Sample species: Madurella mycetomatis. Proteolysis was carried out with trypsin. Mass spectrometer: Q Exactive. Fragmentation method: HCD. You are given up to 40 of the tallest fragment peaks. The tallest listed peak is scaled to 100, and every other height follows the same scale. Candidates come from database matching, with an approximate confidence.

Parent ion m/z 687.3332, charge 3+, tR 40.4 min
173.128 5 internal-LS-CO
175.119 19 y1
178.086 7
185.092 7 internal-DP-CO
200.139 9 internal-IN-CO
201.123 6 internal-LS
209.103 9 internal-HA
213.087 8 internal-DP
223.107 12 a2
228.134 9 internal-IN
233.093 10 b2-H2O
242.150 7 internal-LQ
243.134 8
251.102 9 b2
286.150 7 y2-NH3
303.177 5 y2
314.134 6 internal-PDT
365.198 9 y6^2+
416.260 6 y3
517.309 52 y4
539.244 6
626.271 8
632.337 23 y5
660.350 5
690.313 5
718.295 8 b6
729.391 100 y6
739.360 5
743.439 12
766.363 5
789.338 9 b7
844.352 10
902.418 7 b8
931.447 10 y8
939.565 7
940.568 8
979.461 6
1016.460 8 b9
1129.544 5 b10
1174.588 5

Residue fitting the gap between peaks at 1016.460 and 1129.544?
A residue mass of 113.084, that of leucine or isoleucine (L/I), matches the observed gap of 113.084.

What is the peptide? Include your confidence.
#1 YSAQMHAINLSDPDTLQR | 99%

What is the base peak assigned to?
Assignment for m/z 729.391: y6, i.e. the last 6 residues (PDTLQR), charge 1+.

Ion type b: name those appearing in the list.
b2, b6, b7, b8, b9 and b10.